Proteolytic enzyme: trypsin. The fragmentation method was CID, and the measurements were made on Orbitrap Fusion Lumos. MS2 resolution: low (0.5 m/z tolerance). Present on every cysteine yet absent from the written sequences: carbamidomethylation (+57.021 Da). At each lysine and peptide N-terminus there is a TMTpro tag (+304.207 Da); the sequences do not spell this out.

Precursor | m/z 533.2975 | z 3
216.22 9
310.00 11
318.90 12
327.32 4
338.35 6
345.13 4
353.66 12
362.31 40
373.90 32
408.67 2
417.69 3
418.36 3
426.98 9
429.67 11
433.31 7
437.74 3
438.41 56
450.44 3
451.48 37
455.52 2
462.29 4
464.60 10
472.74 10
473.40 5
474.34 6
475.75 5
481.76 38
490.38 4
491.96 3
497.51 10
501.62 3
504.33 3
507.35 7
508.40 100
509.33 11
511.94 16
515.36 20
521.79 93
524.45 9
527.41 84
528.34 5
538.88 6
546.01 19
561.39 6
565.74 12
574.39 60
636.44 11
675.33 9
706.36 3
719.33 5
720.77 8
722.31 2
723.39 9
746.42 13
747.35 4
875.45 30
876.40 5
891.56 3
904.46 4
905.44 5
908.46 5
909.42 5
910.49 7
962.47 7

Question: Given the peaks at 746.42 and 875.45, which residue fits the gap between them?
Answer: A difference of 129.03 is observed; it matches glutamate (E), residue mass 129.04.

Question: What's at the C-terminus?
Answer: Lysine (K)

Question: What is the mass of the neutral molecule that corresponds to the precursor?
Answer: 1596.871 Da [(m/z − 1.00728) × 3].

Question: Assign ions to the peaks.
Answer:
318.90	y3^2
362.31	y4^2
373.90	b4^2
426.98	y5^2
438.41	b5^2
451.48	y1
462.29	y6^2
472.74	b6-18^2
481.76	b6^2
490.38	y2-18
508.40	y2
509.33	y2 M+1
527.41	prec-18^3
546.01	b7^2
561.39	b2
574.39	b8^2
636.44	y3
675.33	b3
723.39	y4
746.42	b4
747.35	b4 M+1
875.45	b5
876.40	b5 M+1
962.47	b6

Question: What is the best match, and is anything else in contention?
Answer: QQNAESQGK (99%)

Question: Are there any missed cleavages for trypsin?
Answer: Count: 0.

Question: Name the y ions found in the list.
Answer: y1, y2, y3, y4, y5 and y6.

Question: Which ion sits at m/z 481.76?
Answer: Ion b6^2 is the peak at m/z 481.76: the first 6 residues (QQNAES), charge 2+.

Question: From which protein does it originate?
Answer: Actin filament-associated protein 1-like 2 (AFAP1L2, Q8N4X5), residues 65 to 73.